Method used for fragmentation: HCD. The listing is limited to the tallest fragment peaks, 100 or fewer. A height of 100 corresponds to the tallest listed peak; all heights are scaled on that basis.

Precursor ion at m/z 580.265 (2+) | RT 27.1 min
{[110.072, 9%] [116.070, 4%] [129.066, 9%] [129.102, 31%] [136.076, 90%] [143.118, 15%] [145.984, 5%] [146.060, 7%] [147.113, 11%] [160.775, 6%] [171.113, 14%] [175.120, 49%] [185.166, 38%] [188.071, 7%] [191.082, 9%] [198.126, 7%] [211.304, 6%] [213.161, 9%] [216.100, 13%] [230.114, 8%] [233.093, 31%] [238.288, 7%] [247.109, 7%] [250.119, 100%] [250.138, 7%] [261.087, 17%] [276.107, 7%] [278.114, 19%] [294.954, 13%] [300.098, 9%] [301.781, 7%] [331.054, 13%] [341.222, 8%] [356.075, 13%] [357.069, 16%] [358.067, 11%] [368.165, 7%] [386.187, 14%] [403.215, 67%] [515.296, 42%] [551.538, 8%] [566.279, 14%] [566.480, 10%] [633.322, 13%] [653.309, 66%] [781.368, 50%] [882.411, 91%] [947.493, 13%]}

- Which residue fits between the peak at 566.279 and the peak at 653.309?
  Taking the difference yields 87.030, in agreement with serine (S), residue mass 87.032.

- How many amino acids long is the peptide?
  Number of residues: 9.

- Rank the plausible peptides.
  1) NYTQSYPMR, 99%

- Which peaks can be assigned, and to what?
  175.120 [y1], 403.215 [y3], 566.279 [y4], 653.309 [y5], 781.368 [y6], 882.411 [y7], 278.114 [b2], 386.187 [y3-NH3], 261.087 [b2-NH3], 250.119 [a2], 216.100 [int QS], 230.114 [int TQ], 136.076 [imm Y]

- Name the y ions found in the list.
  y1, y3, y4, y5, y6 and y7.

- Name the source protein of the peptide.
  Reversion-inducing cysteine-rich protein with Kazal motifs (RECK, O95980), residues 200 to 208.

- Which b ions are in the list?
  b2.